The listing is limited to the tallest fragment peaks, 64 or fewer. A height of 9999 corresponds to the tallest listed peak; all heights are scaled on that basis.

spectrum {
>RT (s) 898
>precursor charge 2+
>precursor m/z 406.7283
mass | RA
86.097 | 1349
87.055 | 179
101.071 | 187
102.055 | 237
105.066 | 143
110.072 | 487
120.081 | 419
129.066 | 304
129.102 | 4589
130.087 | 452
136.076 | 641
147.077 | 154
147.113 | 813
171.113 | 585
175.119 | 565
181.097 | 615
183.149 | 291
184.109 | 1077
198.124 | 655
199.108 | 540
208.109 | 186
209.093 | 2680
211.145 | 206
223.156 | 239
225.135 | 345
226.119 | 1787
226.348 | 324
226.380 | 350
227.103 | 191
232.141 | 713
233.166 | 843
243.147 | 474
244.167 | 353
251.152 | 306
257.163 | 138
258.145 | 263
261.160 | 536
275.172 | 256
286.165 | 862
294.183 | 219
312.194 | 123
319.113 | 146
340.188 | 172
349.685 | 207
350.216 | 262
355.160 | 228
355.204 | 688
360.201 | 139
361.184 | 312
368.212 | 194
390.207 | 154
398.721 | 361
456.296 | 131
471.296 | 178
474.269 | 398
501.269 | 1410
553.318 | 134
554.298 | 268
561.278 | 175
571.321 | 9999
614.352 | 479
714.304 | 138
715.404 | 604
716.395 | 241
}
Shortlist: {"PTLPEQK": "99%"}
Chemical formula: C36H61N9O12; Calculated monoisotopic mass: 811.4440 Da; Precursor error: -2.4 ppm; Source protein: Protein FAM83B (FAM83B, Q5T0W9); Species: Homo sapiens
Fragment matches: 86.097 is imm(L/I), 101.071 is imm(Q), 102.055 is imm(E), 129.102 is y1-H2O, 130.087 is y1-NH3, 147.113 is y1, 171.113 is a2, 181.097 is b2-H2O, 199.108 is b2, 257.163 is y2-H2O, 258.145 is y2-NH3, 275.172 is y2, 294.183 is b3-H2O, 312.194 is b3, 501.269 is y4, 614.352 is y5, 715.404 is y6

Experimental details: Sampled organism(s): Homo sapiens. Recorded for this sample: strain: MCF7; material: cells; extract: pan-14-3-3 immunoprecipitation. Peptides were produced with trypsin as the protease. Setup: Orbitrap Exploris 480, HCD.